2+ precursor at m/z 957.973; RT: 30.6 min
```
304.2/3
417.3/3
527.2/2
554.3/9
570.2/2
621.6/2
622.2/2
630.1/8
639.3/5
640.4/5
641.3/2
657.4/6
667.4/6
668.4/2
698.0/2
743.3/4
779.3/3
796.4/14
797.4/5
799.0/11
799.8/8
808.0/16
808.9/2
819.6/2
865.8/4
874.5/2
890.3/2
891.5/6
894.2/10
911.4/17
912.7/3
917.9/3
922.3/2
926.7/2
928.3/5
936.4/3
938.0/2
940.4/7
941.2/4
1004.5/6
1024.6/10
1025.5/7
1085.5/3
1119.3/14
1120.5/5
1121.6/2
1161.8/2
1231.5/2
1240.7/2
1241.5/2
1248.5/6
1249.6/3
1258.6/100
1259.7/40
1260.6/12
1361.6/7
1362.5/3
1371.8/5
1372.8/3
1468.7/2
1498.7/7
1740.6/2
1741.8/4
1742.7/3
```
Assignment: AGGDENLPHLDELHLER
Confidence in the match: 0.99
Mods: none; Explained intensity: 76%; Bond coverage: 12 of 16; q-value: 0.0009; Source protein: DUF4201 domain-containing protein (Tb11.02.0210, Q386P9); Position in protein: 31-47; Protein's organism: Trypanosoma brucei; Observed mass: 1913.931 Da
Ion assignments:
- y10, 1258.6
- y10+i, 1259.7
- y7, 911.4
- y13²⁺, 808.0
- b11, 1119.3
- y6, 796.4
- y13-H2O²⁺, 799.0
- y8, 1024.6
- y15²⁺, 894.2
- y4, 554.3
- y10²⁺, 630.1
- b14, 1498.7
- y8+i, 1025.5
- b13, 1361.6
- b7, 657.4
- y5, 667.4
- b9, 891.5
- b12, 1248.5
- b10, 1004.5
- y11, 1371.8
- b7-H2O, 639.3
- y6+i, 797.4
- y3, 417.3
- b12+i, 1249.6
- y2, 304.2
- b13+i, 1362.5
- y11+i, 1372.8
- y9, 1161.8
- b6-NH3, 527.2
- y5+i, 668.4
- y10-H2O, 1240.7
- y12-NH3, 1468.7
- b9-NH3, 874.5
- b12-NH3, 1231.5

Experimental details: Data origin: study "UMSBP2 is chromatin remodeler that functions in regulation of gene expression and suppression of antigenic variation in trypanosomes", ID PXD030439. The sample was sourced from Trypanosoma brucei. Experimental condition: material: cell lysate; treatment: affinity pull-down with TbUMSBP2 bait; extract: high-salt eluate, SDS-PAGE gel band, tryptic digest. Proteolysis was carried out with trypsin. Spectra from LTQ Orbitrap, fragmentation method CID. Expect fragment mass errors of up to 0.5 m/z.